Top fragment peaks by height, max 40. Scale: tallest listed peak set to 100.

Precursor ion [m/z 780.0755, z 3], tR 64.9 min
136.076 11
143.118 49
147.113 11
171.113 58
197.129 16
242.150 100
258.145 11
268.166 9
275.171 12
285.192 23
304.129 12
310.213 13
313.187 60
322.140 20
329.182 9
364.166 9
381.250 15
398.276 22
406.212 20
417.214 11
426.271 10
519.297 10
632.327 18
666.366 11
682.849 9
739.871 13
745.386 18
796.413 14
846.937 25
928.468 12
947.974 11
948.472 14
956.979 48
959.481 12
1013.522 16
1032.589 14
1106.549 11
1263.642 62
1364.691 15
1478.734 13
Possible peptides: {"GLAALGYTLNTPEENKFLMQK": 0.99}
Modifications: none; Molecular formula: C105H168N26O32S; Share of listed intensity explained: 85%; Observed mass: 2337.205 Da; Order not shown by the fragments: G1-L2, P12-K16
Matched peaks:
136.076: imm Y
143.118: a2
147.113: y1
171.113: b2
242.150: b3
258.145: y2-NH3
275.171: y2
285.192: a4
304.129: internal GYT-H2O
313.187: b4
322.140: internal GYT
329.182: internal TLN
398.276: a5
406.212: y3
426.271: b5
519.297: y4
632.327: y10 2+
666.366: y5
682.849: y11 2+
739.871: y12 2+
796.413: y13 2+
846.937: y14 2+
928.468: y15 2+
947.974: y16-H2O 2+
948.472: y16-NH3 2+
956.979: y16 2+
1013.522: y17 2+
1263.642: y10
1364.691: y11
1478.734: y12

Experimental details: Species listed for the study: Sulfurospirillum multivorans and Sulfurospirillum cavolei NBRC 109482. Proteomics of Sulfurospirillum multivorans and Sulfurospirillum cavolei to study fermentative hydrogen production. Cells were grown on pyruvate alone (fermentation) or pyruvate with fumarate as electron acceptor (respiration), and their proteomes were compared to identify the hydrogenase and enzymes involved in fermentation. Sample details: material: cells; extract: crude extract, short SDS gel cleanup. Proteins were cut into peptides with trypsin. Acquisition details: instrument Orbitrap Fusion, fragmentation HCD.